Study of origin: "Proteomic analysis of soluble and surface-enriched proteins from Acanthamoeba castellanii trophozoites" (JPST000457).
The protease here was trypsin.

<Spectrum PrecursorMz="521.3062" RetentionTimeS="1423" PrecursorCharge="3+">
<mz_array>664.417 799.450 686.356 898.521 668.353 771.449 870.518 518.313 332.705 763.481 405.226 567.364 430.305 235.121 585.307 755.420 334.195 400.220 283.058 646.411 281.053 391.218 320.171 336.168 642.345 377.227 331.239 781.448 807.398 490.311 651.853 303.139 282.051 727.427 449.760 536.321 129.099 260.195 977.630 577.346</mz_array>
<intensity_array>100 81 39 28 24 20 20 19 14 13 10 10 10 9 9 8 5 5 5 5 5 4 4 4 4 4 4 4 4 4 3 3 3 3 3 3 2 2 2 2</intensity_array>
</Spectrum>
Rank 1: no peptide assigned